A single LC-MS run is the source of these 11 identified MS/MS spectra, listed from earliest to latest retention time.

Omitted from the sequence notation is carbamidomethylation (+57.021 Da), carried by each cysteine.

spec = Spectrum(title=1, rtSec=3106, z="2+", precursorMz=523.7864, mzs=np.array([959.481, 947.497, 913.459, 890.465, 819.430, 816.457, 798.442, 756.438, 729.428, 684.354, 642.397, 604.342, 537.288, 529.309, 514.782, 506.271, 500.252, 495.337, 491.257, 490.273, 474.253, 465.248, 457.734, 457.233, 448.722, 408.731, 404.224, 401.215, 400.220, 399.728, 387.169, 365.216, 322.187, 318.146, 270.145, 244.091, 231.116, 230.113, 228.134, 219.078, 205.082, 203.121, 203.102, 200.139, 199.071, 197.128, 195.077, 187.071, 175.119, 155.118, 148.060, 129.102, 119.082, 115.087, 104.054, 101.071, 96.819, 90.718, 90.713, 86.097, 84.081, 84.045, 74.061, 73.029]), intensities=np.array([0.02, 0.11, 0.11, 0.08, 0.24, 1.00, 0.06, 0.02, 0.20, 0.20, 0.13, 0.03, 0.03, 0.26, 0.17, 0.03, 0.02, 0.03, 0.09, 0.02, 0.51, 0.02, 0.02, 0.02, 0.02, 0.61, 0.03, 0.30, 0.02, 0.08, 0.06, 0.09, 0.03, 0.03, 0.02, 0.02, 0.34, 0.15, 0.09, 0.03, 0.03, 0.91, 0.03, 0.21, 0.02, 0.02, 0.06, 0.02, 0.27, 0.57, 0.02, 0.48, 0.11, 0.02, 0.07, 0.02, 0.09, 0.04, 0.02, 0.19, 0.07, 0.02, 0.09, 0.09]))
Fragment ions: 175.119 = y1+ +R, 401.215 = y3+ +PE, 529.309 = y4+ +K, 642.397 = y5+ +L, 729.428 = y6+ +S, 365.216 = y6++, 816.457 = y7+ +S, 408.731 = y7++, 947.497 = y8+ +M, 474.253 = y8++, 231.116 = b2+ +VM, 318.146 = b3+ +S, 798.442 = y7-H2O+, 399.728 = y7-H2O++, 400.220 = y7-NH3++, 465.248 = y8-H2O++, 387.169 = b4-H2O+, 500.252 = b5-H2O+, 203.121 = a2+, 514.782 = parent-H2O++, 219.078 = internal MS, 84.045 = immonium E-H2O, 84.081 = immonium K-NH3, 86.097 = immonium L/I, 104.054 = immonium M
Matches:
  VMSSLKPER (near certain, 99%)
PTMs: none | Calculated monoisotopic mass: 1045.5590 Da | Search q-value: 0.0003

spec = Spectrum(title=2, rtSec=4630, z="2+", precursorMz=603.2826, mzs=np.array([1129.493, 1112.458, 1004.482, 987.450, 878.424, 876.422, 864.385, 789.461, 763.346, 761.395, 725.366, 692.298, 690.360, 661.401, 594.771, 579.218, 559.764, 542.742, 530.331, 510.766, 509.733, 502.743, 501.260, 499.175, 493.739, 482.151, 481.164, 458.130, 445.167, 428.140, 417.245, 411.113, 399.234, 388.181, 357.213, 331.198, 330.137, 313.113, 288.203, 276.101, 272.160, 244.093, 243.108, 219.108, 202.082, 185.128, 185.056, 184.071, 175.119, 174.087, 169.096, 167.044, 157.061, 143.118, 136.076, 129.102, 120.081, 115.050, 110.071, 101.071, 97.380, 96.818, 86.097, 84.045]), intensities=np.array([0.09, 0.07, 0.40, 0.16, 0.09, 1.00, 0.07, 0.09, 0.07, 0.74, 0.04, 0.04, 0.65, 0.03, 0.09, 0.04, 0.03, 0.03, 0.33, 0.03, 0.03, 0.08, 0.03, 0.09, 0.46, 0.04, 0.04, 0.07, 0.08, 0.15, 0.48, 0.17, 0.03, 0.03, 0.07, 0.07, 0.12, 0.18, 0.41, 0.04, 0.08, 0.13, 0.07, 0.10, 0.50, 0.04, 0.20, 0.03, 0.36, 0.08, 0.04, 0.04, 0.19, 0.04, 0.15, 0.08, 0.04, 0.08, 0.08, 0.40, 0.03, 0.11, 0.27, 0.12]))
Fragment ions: 175.119 = y1+ +R, 288.203 = y2+ +I, 417.245 = y3+ +E, 530.331 = y4+ +I, 690.360 = y5+ +C, 761.395 = y6+ +A, 876.422 = y7+ +D, 1004.482 = y8+ +Q, 502.743 = y8++, 559.764 = y9++ +N, 202.082 = b2+ +SN, 330.137 = b3+ +Q, 445.167 = b4+ +D, 399.234 = y3-H2O+, 987.450 = y8-NH3+, 493.739 = y8-H2O++, 184.071 = b2-H2O+, 185.056 = b2-NH3+, 313.113 = b3-NH3+, 428.140 = b4-NH3+, 499.175 = b5-NH3+, 174.087 = a2+, 594.771 = parent-NH3++, 243.108 = internal NQ, 244.093 = internal QD, 84.045 = immonium E-H2O, 86.097 = immonium L/I, 101.071 = immonium Q
Matches:
  SNQDACIEIR (near certain, 99%)
PTMs: only the fixed ones | Calculated monoisotopic mass: 1204.5506 Da | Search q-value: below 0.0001

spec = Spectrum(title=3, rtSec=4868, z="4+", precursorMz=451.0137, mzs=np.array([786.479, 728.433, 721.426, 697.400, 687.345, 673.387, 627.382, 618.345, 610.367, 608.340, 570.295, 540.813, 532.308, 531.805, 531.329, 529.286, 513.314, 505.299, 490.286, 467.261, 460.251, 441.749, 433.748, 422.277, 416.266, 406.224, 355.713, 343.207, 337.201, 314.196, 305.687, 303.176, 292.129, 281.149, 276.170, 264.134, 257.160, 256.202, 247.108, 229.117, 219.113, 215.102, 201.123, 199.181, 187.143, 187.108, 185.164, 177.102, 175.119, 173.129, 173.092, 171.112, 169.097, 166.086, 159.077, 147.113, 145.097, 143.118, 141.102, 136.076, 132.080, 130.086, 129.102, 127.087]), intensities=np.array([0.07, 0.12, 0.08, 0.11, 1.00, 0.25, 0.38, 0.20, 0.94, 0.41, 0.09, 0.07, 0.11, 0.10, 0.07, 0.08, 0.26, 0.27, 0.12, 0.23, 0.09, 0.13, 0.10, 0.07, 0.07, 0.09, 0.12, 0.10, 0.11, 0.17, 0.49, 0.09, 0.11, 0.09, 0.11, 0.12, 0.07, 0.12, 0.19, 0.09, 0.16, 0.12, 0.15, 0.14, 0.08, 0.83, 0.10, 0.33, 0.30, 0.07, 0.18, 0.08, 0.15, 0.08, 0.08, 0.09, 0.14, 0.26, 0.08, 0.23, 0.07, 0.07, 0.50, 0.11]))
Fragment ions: 147.113 = y1+ +K, 422.277 = y3+ +FK, 608.340 = y5+ +GE, 721.426 = y6+ +I, 570.295 = b6+, 433.748 = b9++ +KPA, 490.286 = b10++ +L, 540.813 = b11++ +T, 129.102 = y1-H2O+, 130.086 = y1-NH3+, 169.097 = b2-NH3+, 531.805 = b11-H2O++, 532.308 = b11-H2O++ M+1
Matches:
  KGQAGQKPALTIGEFKK (very likely, 90%)
PTMs: none | Calculated monoisotopic mass: 1800.0258 Da | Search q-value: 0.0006

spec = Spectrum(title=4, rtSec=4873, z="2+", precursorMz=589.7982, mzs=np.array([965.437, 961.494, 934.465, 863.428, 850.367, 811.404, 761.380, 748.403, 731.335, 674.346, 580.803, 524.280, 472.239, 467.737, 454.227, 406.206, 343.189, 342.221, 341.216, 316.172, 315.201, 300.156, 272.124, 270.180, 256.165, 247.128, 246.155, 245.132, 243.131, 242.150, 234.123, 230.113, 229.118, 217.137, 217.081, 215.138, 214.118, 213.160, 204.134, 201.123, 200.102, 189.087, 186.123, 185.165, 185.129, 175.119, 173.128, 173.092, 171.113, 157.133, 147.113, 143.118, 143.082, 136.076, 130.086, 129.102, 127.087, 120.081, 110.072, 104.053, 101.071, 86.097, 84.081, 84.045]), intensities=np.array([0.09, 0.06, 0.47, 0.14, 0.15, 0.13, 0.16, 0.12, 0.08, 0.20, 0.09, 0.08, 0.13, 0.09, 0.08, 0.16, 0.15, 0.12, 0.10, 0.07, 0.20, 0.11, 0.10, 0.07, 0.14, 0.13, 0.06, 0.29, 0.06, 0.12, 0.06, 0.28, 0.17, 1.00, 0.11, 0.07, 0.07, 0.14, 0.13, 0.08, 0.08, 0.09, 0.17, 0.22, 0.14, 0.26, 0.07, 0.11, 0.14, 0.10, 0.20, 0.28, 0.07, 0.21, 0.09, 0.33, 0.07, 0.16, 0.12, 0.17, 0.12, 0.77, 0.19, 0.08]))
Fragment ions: 147.113 = y1+ +K, 204.134 = y2+ +G, 748.403 = y7+, 863.428 = y8+ +D, 934.465 = y9+ +A, 467.737 = y9++, 524.280 = y10++ +I, 245.132 = b2+ +MI, 316.172 = b3+ +A, 129.102 = y1-H2O+, 130.086 = y1-NH3+, 186.123 = y2-H2O+, 217.137 = a2+, 300.156 = internal IAD, 84.081 = immonium K-NH3, 86.097 = immonium L/I, 104.053 = immonium M
Matches:
  MIADAMDKVGK (near certain, 99%)
PTMs: none | Calculated monoisotopic mass: 1177.5835 Da | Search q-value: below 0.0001

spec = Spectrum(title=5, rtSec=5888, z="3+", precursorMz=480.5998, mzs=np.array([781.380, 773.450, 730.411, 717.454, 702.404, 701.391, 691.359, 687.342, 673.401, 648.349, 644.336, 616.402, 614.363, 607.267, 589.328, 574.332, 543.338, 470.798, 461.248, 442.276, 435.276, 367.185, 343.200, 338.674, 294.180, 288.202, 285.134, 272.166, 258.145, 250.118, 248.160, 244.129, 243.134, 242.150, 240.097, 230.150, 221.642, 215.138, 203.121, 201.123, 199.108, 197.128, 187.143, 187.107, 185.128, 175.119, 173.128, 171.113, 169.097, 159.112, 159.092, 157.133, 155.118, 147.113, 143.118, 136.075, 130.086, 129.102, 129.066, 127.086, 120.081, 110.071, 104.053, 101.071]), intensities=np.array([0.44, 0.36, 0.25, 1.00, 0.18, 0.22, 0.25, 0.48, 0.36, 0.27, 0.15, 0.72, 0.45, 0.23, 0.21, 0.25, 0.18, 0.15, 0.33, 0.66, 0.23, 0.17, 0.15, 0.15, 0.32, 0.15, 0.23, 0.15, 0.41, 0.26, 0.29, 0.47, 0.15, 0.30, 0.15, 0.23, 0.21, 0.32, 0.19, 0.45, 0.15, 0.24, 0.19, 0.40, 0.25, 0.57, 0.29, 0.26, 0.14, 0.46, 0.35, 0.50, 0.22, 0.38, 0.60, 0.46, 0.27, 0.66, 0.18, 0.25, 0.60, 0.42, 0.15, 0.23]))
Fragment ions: 175.119 = y1+ +R, 442.276 = y4+ +PVA, 221.642 = y4++, 272.166 = y5++ +T, 614.363 = y6+ +A, 185.128 = b2+ +AI, 157.133 = a2+, 101.071 = immonium Q
Matches:
  AIEQADVVATPVAR (very likely, 90%)
PTMs: none | Calculated monoisotopic mass: 1438.7780 Da | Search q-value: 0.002

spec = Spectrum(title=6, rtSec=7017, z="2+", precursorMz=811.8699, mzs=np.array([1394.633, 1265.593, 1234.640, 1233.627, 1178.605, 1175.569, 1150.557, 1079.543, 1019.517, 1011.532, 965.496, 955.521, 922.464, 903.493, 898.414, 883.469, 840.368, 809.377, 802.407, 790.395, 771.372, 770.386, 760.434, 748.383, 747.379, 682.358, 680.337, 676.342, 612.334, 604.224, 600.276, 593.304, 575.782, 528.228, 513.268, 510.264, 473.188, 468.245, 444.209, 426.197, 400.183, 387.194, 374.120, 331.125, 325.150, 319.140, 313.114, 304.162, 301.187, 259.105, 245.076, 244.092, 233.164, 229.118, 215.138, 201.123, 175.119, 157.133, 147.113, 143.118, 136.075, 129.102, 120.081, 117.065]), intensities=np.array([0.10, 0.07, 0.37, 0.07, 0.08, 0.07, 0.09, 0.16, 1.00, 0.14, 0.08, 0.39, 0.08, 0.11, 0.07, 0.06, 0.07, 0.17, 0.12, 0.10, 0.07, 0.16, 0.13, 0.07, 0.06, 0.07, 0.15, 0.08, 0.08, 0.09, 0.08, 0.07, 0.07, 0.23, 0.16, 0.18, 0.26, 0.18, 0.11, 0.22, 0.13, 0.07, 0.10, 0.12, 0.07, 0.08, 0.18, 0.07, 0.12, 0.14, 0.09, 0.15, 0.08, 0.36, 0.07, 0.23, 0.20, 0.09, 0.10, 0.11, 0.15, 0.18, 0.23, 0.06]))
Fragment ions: 175.119 = y1+ +R, 593.304 = y5+, 680.337 = y6+ +S, 809.377 = y7+ +E, 922.464 = y8+ +I, 1019.517 = y9+ +P, 510.264 = y9++, 1150.557 = y10+ +M, 575.782 = y10++, 1265.593 = y11+ +D, 1394.633 = y12+ +E, 229.118 = b2+ +VE, 473.188 = b4+ +ED, 604.224 = b5+ +M, 955.521 = y9-CH4SO+, 201.123 = a2+, 374.120 = internal EED
Matches:
  VEEDMPIESGM[Oxidation]LTR (near certain, 99%)
PTMs: oxidation on M11 | Calculated monoisotopic mass: 1621.7328 Da | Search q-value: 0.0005

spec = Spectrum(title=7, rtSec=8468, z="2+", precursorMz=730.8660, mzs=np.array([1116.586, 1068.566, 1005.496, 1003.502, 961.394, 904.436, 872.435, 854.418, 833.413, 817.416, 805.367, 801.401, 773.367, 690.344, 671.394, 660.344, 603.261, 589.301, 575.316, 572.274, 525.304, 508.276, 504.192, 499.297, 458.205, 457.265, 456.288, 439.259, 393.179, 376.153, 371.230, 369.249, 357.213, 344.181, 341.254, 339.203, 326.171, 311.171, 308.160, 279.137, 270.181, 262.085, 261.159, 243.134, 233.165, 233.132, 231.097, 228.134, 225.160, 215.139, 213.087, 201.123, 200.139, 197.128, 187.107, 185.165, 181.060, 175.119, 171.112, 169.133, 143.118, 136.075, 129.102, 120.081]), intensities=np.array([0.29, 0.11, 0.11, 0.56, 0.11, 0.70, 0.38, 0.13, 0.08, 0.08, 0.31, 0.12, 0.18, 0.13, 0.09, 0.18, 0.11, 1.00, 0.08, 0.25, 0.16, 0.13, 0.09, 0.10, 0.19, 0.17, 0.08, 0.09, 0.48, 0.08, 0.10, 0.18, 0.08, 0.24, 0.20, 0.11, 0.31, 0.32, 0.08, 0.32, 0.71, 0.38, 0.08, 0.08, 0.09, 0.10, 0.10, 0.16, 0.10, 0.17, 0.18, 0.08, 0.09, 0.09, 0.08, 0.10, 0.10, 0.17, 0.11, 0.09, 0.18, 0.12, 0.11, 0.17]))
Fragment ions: 279.137 = y2+ +M[Oxidation]I, 393.179 = y3+ +N, 589.301 = y5+ +PV, 660.344 = y6+ +A, 270.181 = b3+ +VGI, 369.249 = b4+ +V, 801.401 = b8+, 872.435 = b9+ +A, 1068.566 = b11+ +PV, 215.139 = y2-CH4SO+, 376.153 = y3-NH3+, 572.274 = y5-NH3+, 525.304 = b6-H2O+, 854.418 = b9-H2O+, 129.102 = a2+, 341.254 = a4+, 311.171 = internal PVN, 357.213 = internal GIVS, 458.205 = internal PVNM[Oxidation]
Matches:
  VGIVSSEEAPVNM[Oxidation]I (near certain, 99%)
PTMs: oxidation on M13 | Calculated monoisotopic mass: 1459.7228 Da | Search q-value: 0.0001
Looks chimeric with: ETILVVDDEASIR (2+), giving 175.119 = y1+, 231.097 = b2+, 344.181 = b3+, 457.265 = b4+, 575.316 = y5+, 690.344 = y6+, 805.367 = y7+, 904.436 = y8+, 1003.502 = y9+, 1116.586 = y10+

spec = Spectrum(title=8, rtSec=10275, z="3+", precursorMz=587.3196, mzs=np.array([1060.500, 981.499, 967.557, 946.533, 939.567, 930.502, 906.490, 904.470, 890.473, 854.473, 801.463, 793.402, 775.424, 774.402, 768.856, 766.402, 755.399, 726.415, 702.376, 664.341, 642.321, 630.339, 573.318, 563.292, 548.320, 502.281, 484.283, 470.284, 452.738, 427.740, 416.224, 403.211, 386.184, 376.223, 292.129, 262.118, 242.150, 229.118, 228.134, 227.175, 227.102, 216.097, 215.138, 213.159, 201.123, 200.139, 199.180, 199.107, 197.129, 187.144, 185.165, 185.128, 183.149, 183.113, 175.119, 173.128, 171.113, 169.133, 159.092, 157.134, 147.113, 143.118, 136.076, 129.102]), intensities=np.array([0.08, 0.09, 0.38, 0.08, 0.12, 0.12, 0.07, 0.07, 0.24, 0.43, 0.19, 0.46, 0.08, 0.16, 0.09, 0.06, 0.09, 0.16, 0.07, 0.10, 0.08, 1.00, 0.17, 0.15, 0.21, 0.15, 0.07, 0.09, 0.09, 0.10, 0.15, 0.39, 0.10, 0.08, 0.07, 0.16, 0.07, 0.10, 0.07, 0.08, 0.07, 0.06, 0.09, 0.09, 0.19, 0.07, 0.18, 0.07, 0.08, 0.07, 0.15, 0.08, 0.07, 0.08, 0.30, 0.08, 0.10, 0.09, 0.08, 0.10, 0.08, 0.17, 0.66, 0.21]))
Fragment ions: 175.119 = y1+ +R, 403.211 = y3+ +PM, 502.281 = y4+ +V, 573.318 = y5+ +A, 630.339 = y6+ +G, 793.402 = y7+ +Y, 906.490 = y8+ +L, 774.402 = y13++, 213.159 = b2+ +VL, 484.283 = b4+ +DR, 726.415 = b6+ +LE, 854.473 = b7+ +Q, 427.740 = b7++, 967.557 = b8+ +L, 386.184 = y3-NH3+, 185.165 = a2+, 939.567 = a8+, 143.118 = internal AV-CO, 169.133 = internal VP-CO, 171.113 = internal AV, 197.129 = internal VP, 201.123 = internal LD-CO, 228.134 = internal GAV, 229.118 = internal LD, 242.150 = internal QL, 292.129 = internal YGA, 136.076 = immonium Y
Matches:
  VLDRLEQLYGAVPMR (near certain, 99%)
PTMs: none | Calculated monoisotopic mass: 1758.9451 Da | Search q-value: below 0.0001

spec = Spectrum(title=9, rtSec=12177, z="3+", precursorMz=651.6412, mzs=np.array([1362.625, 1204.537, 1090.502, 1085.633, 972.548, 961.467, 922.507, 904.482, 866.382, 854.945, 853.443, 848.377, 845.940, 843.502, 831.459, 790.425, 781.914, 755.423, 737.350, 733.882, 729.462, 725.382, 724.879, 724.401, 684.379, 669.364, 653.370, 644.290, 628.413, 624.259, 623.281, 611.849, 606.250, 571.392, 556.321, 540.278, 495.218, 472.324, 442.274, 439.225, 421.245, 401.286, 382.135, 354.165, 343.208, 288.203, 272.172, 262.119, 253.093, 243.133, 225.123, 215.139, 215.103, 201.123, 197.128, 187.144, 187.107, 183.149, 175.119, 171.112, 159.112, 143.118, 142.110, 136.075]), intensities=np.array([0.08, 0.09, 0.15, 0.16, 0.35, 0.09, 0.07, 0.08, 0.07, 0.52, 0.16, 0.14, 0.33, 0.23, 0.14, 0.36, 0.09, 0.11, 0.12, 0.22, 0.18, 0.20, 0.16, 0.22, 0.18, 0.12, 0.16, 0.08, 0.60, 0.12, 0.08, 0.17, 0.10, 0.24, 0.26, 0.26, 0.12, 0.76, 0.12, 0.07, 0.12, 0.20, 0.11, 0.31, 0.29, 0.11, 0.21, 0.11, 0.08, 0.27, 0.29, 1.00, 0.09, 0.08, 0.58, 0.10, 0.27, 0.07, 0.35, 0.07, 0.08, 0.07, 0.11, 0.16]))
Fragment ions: 175.119 = y1+ +R, 272.172 = y2+ +P, 343.208 = y3+ +A, 442.274 = y4+ +V, 556.321 = y5+ +N, 684.379 = y6+ +Q, 755.423 = y7+ +A, 215.103 = b2+ +DV, 623.281 = b5+ +FNF, 606.250 = b5-NH3+, 187.107 = a2+
Matches:
  DVFNFMLSDEAQNVAPR (near certain, 99%)
PTMs: none | Calculated monoisotopic mass: 1951.9098 Da | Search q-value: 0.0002
Looks chimeric with: EIELEDHIENTGVALIR (3+), giving 243.133 = b2+, 288.203 = y2+, 401.286 = y3+, 472.324 = y4+, 571.392 = y5+, 628.413 = y6+, 729.462 = y7+, 843.502 = y8+, 972.548 = y9+, 1085.633 = y10+

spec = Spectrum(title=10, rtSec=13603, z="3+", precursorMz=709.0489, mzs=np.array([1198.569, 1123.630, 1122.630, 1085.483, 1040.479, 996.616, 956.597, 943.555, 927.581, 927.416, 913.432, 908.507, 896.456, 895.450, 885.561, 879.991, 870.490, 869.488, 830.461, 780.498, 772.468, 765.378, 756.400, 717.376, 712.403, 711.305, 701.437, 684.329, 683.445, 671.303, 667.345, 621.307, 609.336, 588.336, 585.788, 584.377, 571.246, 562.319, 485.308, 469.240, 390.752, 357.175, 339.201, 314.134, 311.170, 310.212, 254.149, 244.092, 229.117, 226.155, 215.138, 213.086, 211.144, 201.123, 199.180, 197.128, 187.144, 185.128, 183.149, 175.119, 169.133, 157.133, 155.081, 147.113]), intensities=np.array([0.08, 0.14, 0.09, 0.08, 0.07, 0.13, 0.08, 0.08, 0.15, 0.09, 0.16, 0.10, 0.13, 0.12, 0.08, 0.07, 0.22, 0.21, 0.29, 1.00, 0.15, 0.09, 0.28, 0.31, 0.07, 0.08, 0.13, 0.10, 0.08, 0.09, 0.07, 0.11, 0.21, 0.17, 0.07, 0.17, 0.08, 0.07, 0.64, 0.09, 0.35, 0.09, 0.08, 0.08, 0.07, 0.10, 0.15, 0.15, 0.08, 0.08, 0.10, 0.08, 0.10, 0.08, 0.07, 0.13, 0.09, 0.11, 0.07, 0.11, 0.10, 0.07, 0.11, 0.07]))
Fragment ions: 147.113 = y1+ +K, 485.308 = y4+ +PIQ, 584.377 = y5+ +V, 683.445 = y6+ +V, 780.498 = y7+ +P, 390.752 = y7++, 1085.483 = b10+, 1198.569 = b11+ +L, 869.488 = y15-NH3++, 711.305 = b7-H2O+, 310.212 = internal VPI, 314.134 = internal PDT, 339.201 = internal PIQ, 357.175 = internal IDQ, 571.246 = internal PDTWA
Matches:
  SAPDTWAIDQLFPVVPIQK (very likely, 90%)
PTMs: none | Calculated monoisotopic mass: 2124.1255 Da | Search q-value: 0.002

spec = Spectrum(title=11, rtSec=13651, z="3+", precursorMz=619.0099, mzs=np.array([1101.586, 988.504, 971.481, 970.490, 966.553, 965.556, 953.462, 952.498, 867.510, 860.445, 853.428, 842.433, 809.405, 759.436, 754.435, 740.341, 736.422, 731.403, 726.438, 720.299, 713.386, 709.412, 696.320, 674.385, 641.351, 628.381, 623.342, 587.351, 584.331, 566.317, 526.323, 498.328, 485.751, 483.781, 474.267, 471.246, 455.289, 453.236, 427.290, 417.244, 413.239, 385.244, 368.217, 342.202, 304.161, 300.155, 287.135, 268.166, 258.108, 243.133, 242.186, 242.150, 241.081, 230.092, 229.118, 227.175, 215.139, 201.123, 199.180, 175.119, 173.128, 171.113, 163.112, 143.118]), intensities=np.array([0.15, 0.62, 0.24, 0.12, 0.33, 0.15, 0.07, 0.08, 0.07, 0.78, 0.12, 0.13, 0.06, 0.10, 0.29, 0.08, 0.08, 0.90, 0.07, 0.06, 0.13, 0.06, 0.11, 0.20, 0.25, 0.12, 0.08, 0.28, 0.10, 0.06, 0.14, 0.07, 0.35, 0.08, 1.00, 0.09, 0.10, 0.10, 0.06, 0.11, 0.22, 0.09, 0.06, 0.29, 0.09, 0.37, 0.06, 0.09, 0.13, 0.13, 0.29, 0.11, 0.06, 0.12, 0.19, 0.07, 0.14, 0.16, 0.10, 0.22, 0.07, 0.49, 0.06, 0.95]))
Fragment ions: 175.119 = y1+ +R, 304.161 = y2+ +E, 417.244 = y3+ +L, 474.267 = y4+ +G, 587.351 = y5+ +L, 674.385 = y6+ +S, 731.403 = y7+ +G, 860.445 = y8+ +E, 988.504 = y9+ +Q, 1101.586 = y10+ +I, 171.113 = b2+ +GL, 300.155 = b3+ +E, 413.239 = b4+ +L, 526.323 = b5+ +L, 641.351 = b6+ +D, 754.435 = b7+ +L, 867.510 = b8+ +I, 287.135 = y2-NH3+, 842.433 = y8-H2O+, 970.490 = y9-H2O+, 971.481 = y9-NH3+, 485.751 = y9-H2O++, 623.342 = b6-H2O+, 736.422 = b7-H2O+, 143.118 = a2+, 385.244 = a4+, 498.328 = a5+, 726.438 = a7+, 173.128 = internal SL-CO, 199.180 = internal LL-CO, 201.123 = internal SL, 215.139 = internal LE-CO, 227.175 = internal LL, 229.118 = internal LD, 242.150 = internal IQ, 243.133 = internal LE, 258.108 = internal QE, 342.202 = internal LLD, 455.289 = internal LLDL, 471.246 = internal ELLD
Matches:
  GLELLDLIQEGSLGLER (near certain, 99%)
PTMs: none | Calculated monoisotopic mass: 1854.0098 Da | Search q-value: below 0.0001

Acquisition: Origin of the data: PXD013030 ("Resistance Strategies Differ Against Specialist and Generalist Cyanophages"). Sample conditions: organism: Synechococcus; treatment: cyanophage infection. Proteins were cut into peptides with trypsin. The instrument in this experiment was Q Exactive; ions were fragmented by HCD.